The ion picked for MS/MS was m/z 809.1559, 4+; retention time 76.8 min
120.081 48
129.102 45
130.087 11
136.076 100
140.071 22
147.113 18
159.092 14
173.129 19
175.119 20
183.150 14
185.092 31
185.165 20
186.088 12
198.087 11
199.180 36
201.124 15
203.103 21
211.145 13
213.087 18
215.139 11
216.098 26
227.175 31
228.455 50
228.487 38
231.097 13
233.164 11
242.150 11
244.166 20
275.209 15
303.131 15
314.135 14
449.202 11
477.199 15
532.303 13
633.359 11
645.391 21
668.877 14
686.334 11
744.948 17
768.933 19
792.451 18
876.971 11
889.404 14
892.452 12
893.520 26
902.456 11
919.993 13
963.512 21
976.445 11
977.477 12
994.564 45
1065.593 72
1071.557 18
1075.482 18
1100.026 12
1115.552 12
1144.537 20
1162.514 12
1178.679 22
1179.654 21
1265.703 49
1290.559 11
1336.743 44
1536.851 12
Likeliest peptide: ETTYQFHSVSQSSSQSLASLATTFLQEKK, confident, 99%
Mods: none | Calculated monoisotopic mass: 3232.5888 Da | Mass error: +1.8 ppm | Share of listed intensity explained: 62% | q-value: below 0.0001 | Residues the ladder does not order: E1-T2, T3-Q11, S13-Q15, S16-L17, Q26-E27
Explained peaks: 120.081 is imm. F | 129.102 is y1-H2O | 130.087 is y1-NH3 | 136.076 is imm. Y | 147.113 is y1 | 173.129 is int SL-CO | 198.087 is int SQ-H2O | 201.124 is int SL | 203.103 is a2 | 213.087 is b2-H2O | 216.098 is int SQ | 231.097 is b2 | 242.150 is int LQ | 275.209 is y2 | 303.131 is int SQS | 314.135 is b3-H2O | 477.199 is b4-H2O | 532.303 is y4 | 633.359 is y11^2 | 645.391 is y5 | 668.877 is y12^2 | 768.933 is y14^2 | 792.451 is y6 | 893.520 is y7 | 919.993 is y17^2 | 963.512 is y18^2 | 976.445 is b18-NH3^2 | 994.564 is y8 | 1065.593 is y9 | 1075.482 is b9-H2O | 1162.514 is b10-H2O | 1178.679 is y10 | 1265.703 is y11 | 1290.559 is b11-H2O | 1336.743 is y12 | 1536.851 is y14

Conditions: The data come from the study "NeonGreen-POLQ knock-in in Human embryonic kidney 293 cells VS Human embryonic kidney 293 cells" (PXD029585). The biological material was derived from Homo sapiens. Sample conditions: strain: HEK-293T; material: nuclear extract; extract: mNeonGreen-Trap immunoprecipitation. The digestion used trypsin. Setup: Orbitrap Exploris 480, HCD.